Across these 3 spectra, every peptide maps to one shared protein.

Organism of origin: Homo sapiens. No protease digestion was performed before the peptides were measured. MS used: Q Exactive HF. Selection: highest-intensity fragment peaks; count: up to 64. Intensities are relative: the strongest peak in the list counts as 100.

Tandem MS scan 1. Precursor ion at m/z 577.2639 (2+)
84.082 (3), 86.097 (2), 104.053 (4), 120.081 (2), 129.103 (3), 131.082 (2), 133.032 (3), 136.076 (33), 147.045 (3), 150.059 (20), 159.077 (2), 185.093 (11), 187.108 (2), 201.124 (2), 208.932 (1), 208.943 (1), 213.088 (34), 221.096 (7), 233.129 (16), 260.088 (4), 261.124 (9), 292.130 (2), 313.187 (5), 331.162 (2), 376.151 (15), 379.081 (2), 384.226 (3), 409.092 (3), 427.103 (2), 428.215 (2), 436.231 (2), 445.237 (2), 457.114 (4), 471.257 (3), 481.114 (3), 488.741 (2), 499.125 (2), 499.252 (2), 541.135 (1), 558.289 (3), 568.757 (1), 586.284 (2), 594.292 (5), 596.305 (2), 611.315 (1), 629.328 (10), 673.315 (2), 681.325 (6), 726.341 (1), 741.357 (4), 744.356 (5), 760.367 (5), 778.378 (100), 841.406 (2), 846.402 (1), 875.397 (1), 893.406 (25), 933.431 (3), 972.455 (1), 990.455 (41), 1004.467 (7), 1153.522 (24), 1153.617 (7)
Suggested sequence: YPDPSKASSAM
P(correct): 0.99
Annotated peaks: {"imm(K-NH3)": 84.082, "imm(M)": 104.053, "internal AS-CO": 131.082, "imm(Y)": 136.076, "y1": 150.059, "internal AS": 159.077, "internal PS": 185.093, "internal PD": 213.088, "y2": 221.096, "a2": 233.129, "b2": 261.124, "internal PSK": 313.187, "b3": 376.151, "internal PSKA": 384.226, "internal DPSK": 428.215, "internal PSKAS": 471.257, "internal PSKASS": 558.289, "prec-NH3^2": 568.757, "y6": 594.292, "internal PDPSKA": 596.305, "y7": 681.325, "b7-H2O": 741.357, "y8-H2O": 760.367, "y8": 778.378, "b8": 846.402, "y9-H2O": 875.397, "y9": 893.406, "b9": 933.431, "y10-H2O": 972.455, "y10": 990.455, "b10": 1004.467, "prec": 1153.522}

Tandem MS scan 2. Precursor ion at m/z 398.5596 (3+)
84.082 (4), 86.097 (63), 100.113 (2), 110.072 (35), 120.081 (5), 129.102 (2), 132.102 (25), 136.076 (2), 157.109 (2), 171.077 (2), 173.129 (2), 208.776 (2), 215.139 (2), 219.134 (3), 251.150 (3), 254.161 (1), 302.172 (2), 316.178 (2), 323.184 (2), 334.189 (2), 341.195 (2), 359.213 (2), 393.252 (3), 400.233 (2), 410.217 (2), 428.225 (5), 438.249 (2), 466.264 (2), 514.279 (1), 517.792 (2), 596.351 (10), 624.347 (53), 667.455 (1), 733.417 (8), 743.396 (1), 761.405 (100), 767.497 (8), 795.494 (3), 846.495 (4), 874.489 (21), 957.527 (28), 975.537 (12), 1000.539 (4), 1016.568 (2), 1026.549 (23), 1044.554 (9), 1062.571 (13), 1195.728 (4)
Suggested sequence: RPSSPVHLTSL
P(correct): 0.99
Annotated peaks: {"imm(L/I)": 86.097, "imm(H)": 110.072, "y1": 132.102, "internal LT": 215.139, "y2": 219.134, "internal HL": 251.150, "b2": 254.161, "y3-H2O": 302.172, "b3-H2O": 323.184, "internal PVH": 334.189, "b3": 341.195, "a4": 400.233, "b4-H2O": 410.217, "b4": 428.225, "a6": 596.351, "b6": 624.347, "a7": 733.417, "b7-H2O": 743.396, "b7": 761.405, "a8": 846.495, "b8": 874.489, "b9-H2O": 957.527, "b9": 975.537, "b10-H2O": 1044.554, "b10": 1062.571}

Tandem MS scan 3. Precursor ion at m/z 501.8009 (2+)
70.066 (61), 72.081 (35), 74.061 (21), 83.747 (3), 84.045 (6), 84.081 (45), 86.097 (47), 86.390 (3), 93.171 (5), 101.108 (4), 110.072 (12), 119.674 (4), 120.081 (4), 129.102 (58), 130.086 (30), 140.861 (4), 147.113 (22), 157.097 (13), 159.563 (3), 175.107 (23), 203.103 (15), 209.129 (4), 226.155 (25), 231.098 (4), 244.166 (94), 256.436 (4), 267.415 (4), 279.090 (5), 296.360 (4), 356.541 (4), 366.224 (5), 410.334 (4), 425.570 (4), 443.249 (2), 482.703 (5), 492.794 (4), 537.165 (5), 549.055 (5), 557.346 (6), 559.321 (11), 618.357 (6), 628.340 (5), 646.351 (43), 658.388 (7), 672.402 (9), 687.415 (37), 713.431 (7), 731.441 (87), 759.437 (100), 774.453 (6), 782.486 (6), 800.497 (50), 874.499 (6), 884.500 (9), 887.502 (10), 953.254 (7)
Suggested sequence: TTISRSIPK
P(correct): 0.99
Annotated peaks: {"imm(P)": 70.066, "a1": 74.061, "imm(K-NH3)": 84.081, "imm(L/I)": 86.097, "imm(K)": 101.108, "y1-H2O": 129.102, "y1-NH3": 130.086, "y1": 147.113, "a2": 175.107, "b2": 203.103, "y2-H2O": 226.155, "y2": 244.166, "prec-H2O^2": 492.794, "b5": 559.321, "a6": 618.357, "b6-H2O": 628.340, "b6": 646.351, "y6": 687.415, "a7": 731.441, "b7": 759.437, "y7-H2O": 782.486, "y7": 800.497}

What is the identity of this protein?
Mucin-16 (MUC16, Q8WXI7).